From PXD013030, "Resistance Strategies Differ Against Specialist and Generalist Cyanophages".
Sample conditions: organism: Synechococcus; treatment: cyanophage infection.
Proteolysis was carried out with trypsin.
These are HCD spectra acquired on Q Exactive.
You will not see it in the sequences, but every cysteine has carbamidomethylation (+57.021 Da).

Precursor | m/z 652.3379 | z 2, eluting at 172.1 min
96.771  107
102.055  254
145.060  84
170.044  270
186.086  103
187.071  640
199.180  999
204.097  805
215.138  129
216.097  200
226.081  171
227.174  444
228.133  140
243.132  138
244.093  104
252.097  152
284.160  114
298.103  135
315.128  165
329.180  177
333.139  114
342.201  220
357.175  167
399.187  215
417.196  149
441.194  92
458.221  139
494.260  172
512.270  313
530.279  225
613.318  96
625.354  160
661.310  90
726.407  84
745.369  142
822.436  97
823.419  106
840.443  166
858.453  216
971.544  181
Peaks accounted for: 204.097 -> y2 +NA; 333.139 -> y3 +E; 661.310 -> y6 +TNL; 227.174 -> b2 +LI; 342.201 -> b3 +D; 530.279 -> b5 +ST; 858.453 -> b8 +ITN; 971.544 -> b9 +L; 186.086 -> y2-H2O; 187.071 -> y2-NH3; 315.128 -> y3-H2O; 512.270 -> b5-H2O; 625.354 -> b6-H2O; 726.407 -> b7-H2O; 840.443 -> b8-H2O; 199.180 -> a2; 215.138 -> internal TI; 216.097 -> internal TN; 226.081 -> internal EN-H2O; 228.133 -> internal NL; 243.132 -> internal LE; 244.093 -> internal EN; 329.180 -> internal ITN; 357.175 -> internal NLE; 417.196 -> internal IDST; 458.221 -> internal TNLE; 102.055 -> immonium E
Candidates:
* LIDSTITNLENA - 99%
PTMs: none | Formula: C55H94N14O22 | Neutral mass: 1302.661 Da | Residues the ladder does not order: S4-T5, T7-N8, N11-A12